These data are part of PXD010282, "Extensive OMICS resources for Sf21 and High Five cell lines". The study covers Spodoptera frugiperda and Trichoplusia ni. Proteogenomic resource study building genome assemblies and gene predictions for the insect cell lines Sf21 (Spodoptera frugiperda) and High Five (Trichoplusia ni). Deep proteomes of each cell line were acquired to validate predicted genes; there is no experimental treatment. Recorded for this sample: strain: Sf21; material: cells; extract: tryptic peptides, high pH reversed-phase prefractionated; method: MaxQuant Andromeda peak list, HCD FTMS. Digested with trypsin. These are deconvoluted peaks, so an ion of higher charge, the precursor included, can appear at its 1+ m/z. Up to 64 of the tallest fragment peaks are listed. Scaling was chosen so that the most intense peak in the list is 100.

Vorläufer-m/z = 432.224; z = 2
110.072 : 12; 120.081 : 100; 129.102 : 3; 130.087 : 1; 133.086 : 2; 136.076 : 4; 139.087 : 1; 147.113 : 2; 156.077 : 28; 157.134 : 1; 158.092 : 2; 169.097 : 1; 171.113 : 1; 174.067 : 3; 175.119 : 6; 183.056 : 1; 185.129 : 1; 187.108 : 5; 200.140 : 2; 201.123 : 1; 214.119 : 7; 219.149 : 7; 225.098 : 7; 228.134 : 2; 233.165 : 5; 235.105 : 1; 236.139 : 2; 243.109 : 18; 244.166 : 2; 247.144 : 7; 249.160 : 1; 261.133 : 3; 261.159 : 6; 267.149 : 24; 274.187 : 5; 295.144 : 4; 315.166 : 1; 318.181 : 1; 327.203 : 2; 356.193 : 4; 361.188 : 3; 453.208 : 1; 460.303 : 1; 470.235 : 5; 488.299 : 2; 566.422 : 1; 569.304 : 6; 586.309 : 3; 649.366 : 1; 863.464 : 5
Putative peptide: FFVNLSH (0.99)
PTMs: none | Elemental formula: C42H58N10O10 | Monoisotopic mass: 862.4337 Da | Intensity explained: 77% | Cleavage: one end was not made by the enzyme | Order taken from the database: none
Fragment ions:
110.072 imm(H)
120.081 imm(F)
156.077 y1
200.140 int(NL-CO)
201.123 int(LS)
214.119 int(VN)
219.149 int(FV-CO)
225.098 y2-H2O
228.134 int(NL)
243.109 y2
247.144 int(FV)
267.149 a2
295.144 b2
315.166 int(NLS)
327.203 int(VNL)
356.193 y3
361.188 int(FVN)
453.208 y4-NH3
470.235 y4
569.304 y5